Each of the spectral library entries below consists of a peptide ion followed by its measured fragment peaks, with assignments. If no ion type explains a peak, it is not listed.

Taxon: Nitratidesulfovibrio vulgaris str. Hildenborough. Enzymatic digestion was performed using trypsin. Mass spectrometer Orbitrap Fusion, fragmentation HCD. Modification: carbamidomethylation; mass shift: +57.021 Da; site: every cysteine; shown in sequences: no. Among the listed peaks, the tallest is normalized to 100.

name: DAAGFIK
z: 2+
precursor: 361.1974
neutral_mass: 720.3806
mz_values: [159.077, 120.081, 147.113, 276.135, 535.326, 187.072, 260.198, 129.103, 464.289, 130.087, 177.103, 407.266, 205.098, 242.187]
intensity_values: [100, 50, 31, 29, 28, 24, 24, 23, 18, 17, 8, 3, 2, 2]
label: ["a2", "imm F", "y1", "AGF internal", "y5", "b2", "y2", "y1-H2O", "y4", "y1-NH3", "GF-CO internal", "y3", "GF internal", "y2-H2O"]
Conf.: probable

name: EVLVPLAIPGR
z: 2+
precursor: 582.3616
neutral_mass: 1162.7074
mz_values: [723.454, 229.119, 342.204, 201.124, 362.231, 324.193, 329.194, 513.316, 185.166, 822.526, 211.145, 395.266, 935.601, 312.168, 175.120, 213.161]
intensity_values: [100, 26, 25, 14, 10, 8, 8, 7, 6, 4, 3, 3, 3, 3, 3, 2]
label: ["y7", "b2", "b3", "a2", "y7^2", "b3-H2O", "y3", "y5", "VL-CO internal", "y8", "PL internal", "PLAI internal", "y9", "y3-NH3", "y1", "VL internal"]
Conf.: secure